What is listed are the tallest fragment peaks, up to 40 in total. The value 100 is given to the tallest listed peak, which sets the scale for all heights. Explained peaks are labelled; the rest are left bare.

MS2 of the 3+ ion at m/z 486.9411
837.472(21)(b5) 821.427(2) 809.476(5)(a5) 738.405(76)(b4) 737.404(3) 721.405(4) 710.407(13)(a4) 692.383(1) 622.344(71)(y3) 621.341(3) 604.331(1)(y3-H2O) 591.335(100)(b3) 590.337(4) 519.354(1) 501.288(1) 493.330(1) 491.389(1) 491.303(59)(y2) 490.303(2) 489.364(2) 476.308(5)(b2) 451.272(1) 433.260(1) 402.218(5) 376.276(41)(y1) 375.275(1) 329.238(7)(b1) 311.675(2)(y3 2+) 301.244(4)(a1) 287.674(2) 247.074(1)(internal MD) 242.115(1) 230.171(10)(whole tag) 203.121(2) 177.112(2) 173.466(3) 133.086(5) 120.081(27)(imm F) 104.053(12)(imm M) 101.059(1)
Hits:
1) (+229.16)-VFDFVMDK(+229.16), probability 99%
PTMs: a TMT 6/10/11-plex tag on the N-terminus and a TMT 6/10/11-plex tag on K8; Precursor mass error: +1.4 ppm; Matched intensity: 90%; Bonds covered: 7 of 7; Protein match: Ion transport domain-containing protein (CHLRE_10g434600v5, A0A2K3DA34); Organism: Chlamydomonas reinhardtii; Observed mass: 1457.801 Da

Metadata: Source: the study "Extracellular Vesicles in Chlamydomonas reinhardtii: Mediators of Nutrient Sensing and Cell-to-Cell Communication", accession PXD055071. Derived from Chlamydomonas reinhardtii. Conditions of this sample: material: extracellular vesicles from culture medium. Proteins were digested with trypsin. Instrument = Orbitrap Fusion; fragmentation = HCD.